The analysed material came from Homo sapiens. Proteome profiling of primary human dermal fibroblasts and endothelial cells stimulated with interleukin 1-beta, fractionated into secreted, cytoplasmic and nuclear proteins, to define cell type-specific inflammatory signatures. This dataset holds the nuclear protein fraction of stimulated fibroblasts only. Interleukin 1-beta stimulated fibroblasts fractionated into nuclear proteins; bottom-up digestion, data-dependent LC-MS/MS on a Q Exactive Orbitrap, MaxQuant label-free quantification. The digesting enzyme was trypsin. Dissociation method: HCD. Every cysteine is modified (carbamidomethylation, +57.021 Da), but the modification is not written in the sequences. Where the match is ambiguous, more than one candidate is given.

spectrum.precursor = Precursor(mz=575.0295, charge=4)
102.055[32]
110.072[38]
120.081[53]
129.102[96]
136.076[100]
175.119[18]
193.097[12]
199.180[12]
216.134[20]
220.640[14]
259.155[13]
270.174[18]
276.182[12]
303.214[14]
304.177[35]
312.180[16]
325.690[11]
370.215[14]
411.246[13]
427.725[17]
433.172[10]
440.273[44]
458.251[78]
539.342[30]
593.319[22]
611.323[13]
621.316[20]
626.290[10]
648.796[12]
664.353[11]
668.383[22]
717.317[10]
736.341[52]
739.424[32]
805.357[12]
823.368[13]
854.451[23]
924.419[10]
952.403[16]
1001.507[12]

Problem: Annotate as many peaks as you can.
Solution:
ion	m/z
y2 +RK	303.214
y3 +H	440.273
y3^2	220.640
y4 +V	539.342
y4^2	270.174
y5 +E	668.383
y6 +A	739.424
y6^2	370.215
y7 +N[Deamidated]	854.451
y7^2	427.725
y8 +F	1001.507
b2 +RF	304.177
b4 +PG	458.251
b5 +Y	621.316
b6 +D	736.341
b7 +S	823.368
b11^2	648.796
y1-H2O	129.102
y5-H2O^2	325.690
b7-H2O	805.357
a2	276.182
a5	593.319
int. SK	216.134
int. PGYD	433.172
E immonium	102.055
H immonium	110.072
F immonium	120.081
Y immonium	136.076

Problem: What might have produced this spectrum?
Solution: RFPGYDSESKEFN[Deamidated]AEVHRK
Confidence: 99%

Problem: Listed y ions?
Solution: y2, y3, y4, y5, y6, y7 and y8.

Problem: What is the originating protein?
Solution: Large ribosomal subunit protein uL18 (RPL5, P46777), residues 179 to 197.

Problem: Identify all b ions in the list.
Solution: b2, b4, b5, b6, b7 and b11.

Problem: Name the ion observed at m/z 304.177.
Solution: m/z 304.177 is assigned as b2, that is, the first 2 residues (RF), charge 1+.